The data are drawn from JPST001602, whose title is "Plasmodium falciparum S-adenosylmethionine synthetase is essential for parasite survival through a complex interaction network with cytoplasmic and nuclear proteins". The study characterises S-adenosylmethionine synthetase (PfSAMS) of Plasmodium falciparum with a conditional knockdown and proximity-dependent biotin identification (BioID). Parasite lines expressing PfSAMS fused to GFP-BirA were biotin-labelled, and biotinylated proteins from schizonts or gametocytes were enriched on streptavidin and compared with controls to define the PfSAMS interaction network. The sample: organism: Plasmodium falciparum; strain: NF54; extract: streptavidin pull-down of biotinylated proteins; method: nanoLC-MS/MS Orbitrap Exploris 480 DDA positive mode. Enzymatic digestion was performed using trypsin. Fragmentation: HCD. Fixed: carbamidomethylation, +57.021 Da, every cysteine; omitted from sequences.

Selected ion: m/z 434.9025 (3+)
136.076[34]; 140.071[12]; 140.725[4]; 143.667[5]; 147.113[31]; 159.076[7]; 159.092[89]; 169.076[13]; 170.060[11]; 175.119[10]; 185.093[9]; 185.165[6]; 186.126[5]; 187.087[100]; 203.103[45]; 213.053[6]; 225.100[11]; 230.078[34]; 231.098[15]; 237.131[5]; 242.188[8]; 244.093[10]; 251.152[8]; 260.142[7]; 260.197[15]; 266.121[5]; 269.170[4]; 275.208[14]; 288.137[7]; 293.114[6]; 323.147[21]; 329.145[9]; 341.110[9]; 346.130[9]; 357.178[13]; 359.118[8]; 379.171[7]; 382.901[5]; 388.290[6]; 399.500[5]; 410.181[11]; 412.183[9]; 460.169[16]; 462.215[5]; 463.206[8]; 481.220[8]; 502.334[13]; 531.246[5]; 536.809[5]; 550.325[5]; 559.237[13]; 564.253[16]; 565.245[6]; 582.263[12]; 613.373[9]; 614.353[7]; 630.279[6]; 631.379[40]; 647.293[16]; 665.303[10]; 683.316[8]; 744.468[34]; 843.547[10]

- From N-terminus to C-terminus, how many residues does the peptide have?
  Residue count: 11.

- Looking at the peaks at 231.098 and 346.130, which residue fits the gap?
  The residue mass of aspartate (D) is 115.027, which matches the gap of 115.032.

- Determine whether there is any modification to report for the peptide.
  None.

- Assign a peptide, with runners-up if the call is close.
  #1 TEDNVIENLKK (99%)

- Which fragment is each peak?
  147.113: y(1), 203.103: a(2), 231.098: b(2), 275.208: y(2), 329.145: internal DNV, 341.110: internal EDN-H2O, 346.130: b(3), 357.178: internal IEN, 359.118: internal EDN, 388.290: y(3), 460.169: b(4), 502.334: y(4), 536.809: y(9) 2+, 559.237: b(5), 613.373: y(5)-H2O, 614.353: y(5)-NH3, 631.379: y(5), 744.468: y(6), 843.547: y(7)

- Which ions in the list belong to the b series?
  b2, b3, b4 and b5.